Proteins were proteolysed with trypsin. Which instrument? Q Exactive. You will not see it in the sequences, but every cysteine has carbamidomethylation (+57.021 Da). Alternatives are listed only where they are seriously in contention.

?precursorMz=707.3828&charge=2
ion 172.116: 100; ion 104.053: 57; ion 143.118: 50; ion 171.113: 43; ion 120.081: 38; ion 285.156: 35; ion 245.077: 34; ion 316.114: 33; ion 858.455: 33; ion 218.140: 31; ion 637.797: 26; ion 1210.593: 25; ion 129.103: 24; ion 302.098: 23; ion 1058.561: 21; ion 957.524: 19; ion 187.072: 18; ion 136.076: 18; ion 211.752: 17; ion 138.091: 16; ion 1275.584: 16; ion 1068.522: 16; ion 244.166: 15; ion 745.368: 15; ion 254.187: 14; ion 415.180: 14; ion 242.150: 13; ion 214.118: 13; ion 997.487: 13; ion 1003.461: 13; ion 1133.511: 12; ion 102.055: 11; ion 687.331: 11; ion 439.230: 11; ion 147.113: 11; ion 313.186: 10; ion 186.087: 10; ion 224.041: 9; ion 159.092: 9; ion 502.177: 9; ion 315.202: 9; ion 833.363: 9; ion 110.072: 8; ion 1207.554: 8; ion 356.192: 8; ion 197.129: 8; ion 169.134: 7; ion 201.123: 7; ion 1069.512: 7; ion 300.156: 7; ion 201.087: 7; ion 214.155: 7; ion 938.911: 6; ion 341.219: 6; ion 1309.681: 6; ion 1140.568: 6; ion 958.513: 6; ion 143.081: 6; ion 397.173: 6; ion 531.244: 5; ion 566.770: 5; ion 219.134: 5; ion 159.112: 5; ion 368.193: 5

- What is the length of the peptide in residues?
  14 residues.

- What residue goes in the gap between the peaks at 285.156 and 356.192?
  The residue matching the gap of 71.036 is alanine (A), residue mass 71.037.

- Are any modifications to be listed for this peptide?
  None.

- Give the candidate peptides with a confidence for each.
  AVNATVISLDDAPK (firm)

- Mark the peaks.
  a2: 143.118
b2: 171.113
b3: 285.156
y8: 858.455
y1-H2O: 129.103
int. DDA: 302.098
y9: 957.524
y2: 244.166
y7: 745.368
int. LDDA: 415.180
b5-H2O: 439.230
y1: 147.113
y3: 315.202
b4: 356.192